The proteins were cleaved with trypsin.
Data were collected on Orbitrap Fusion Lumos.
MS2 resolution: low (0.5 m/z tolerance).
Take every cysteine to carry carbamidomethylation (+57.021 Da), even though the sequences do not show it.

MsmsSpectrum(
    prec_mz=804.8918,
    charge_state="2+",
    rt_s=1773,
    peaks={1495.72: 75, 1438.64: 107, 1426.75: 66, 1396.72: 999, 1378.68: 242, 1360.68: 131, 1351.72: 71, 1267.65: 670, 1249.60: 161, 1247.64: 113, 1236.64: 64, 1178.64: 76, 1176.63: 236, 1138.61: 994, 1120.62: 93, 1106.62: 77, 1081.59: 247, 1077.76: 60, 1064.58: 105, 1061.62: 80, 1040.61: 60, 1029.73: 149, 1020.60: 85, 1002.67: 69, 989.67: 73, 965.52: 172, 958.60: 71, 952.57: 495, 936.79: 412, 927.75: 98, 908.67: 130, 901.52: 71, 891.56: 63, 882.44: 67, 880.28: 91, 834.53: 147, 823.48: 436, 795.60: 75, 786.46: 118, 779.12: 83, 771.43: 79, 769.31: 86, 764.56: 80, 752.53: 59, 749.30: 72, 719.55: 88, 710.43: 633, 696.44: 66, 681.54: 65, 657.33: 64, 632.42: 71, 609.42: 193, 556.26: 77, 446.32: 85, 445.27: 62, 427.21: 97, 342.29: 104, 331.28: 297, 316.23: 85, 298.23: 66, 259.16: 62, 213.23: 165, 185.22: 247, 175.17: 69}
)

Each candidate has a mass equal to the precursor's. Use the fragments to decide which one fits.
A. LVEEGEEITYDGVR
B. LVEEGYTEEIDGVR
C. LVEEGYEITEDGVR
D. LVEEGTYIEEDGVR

A, that is, LVEEGEEITYDGVR. Matches among the b and y ions: 16 for A, 10 for B, 10 for C and 10 for D.

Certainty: 99%
Annotation:
  175.17 y1
  185.22 a2
  213.23 b2
  331.28 y3
  342.29 b3
  446.32 y4
  609.42 y5
  657.33 b6
  710.43 y6
  786.46 b7
  823.48 y7
  882.44 b8-NH3
  952.57 y8
  1064.58 y9-NH3
  1081.59 y9
  1120.62 y10-H2O
  1138.61 y10
  1249.60 y11-H2O
  1267.65 y11
  1378.68 y12-H2O
  1396.72 y12
  1495.72 y13